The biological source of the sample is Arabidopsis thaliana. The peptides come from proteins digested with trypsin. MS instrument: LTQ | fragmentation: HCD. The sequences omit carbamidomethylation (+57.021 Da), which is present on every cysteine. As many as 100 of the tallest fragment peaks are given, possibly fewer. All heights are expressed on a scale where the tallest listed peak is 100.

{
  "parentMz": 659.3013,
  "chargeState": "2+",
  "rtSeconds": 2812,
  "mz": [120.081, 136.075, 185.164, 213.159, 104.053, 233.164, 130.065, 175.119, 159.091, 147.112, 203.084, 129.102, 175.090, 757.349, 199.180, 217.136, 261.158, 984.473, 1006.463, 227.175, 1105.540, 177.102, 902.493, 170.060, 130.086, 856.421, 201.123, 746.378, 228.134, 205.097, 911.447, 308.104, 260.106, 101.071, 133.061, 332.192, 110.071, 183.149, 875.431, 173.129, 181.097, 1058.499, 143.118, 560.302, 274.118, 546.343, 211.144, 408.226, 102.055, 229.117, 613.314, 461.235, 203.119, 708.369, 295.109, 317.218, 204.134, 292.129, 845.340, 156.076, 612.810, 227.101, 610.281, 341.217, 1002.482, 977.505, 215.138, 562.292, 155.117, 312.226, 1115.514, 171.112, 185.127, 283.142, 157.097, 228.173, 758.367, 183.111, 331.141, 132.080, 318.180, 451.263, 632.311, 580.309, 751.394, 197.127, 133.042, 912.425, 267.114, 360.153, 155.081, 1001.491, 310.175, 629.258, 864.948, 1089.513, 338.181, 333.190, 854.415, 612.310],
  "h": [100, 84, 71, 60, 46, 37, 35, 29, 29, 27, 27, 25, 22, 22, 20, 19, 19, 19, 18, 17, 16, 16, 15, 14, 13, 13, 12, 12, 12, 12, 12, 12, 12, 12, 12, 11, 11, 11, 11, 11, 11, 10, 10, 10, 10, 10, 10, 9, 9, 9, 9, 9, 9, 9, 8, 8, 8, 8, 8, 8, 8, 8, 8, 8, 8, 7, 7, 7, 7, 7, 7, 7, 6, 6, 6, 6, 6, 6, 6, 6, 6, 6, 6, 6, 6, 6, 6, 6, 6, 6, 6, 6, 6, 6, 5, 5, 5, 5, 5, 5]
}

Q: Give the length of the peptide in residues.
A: It has 13 residues.

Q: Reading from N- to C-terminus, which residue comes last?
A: Lysine [K].

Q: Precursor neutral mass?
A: 1316.588 Da, i.e. (m/z − 1.00728) × 2.

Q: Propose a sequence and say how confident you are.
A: MAMGAVFSDFGGK
Confidence: confident
Could also be: none

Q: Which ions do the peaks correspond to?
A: 104.053 -> immonium M; 120.081 -> immonium F; 129.102 -> y1-H2O; 130.086 -> y1-NH3; 147.112 -> y1; 175.090 -> a2; 203.084 -> b2; 204.134 -> y2; 228.134 -> internal GAV; 260.106 -> internal AMG; 261.158 -> y3; 318.180 -> internal AVF; 331.141 -> internal AMGA; 408.226 -> y4; 610.281 -> y6; 757.349 -> y7; 856.421 -> y8; 984.473 -> y10; 1115.514 -> y11

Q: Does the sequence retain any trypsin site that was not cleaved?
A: None were missed.

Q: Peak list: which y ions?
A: y1, y2, y3, y4, y6, y7, y8, y10 and y11.